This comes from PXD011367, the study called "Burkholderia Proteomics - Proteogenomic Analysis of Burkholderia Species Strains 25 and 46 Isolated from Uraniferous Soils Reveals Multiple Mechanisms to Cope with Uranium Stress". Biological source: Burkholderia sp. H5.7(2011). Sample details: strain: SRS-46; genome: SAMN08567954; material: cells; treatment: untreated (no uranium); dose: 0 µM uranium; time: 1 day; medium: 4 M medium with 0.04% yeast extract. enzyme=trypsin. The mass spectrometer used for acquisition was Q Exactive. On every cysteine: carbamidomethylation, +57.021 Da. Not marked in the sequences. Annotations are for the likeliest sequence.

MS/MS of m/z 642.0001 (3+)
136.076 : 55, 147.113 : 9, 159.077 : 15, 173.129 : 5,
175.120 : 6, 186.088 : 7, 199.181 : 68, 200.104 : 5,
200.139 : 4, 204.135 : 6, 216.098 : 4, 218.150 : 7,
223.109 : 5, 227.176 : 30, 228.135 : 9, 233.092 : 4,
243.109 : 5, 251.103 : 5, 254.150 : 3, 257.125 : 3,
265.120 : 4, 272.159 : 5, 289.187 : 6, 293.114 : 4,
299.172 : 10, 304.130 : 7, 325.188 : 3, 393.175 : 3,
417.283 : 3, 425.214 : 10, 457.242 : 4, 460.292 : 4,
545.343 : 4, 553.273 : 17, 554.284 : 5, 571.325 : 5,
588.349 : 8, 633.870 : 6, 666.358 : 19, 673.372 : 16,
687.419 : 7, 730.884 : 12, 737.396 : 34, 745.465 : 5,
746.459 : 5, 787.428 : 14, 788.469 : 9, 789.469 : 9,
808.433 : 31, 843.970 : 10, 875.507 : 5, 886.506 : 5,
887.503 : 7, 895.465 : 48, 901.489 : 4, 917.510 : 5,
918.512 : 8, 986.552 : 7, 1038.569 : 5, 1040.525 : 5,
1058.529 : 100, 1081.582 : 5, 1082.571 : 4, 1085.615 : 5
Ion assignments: 136.076 -> Imm-Y, 159.077 -> b(2), 147.113 -> y(1), 788.469 -> y(7), 588.349 -> y(5), 687.419 -> y(6), 218.150 -> y(2), 289.187 -> y(3), 571.325 -> y(5)-NH3, 272.159 -> b(3), 917.510 -> y(8), 460.292 -> y(4), 200.139 -> y(2)-H2O, 457.242 -> b(5), 254.150 -> b(3)-H2O
Putative peptide: SALNAANTTYETVQK(carb)AAK, favoured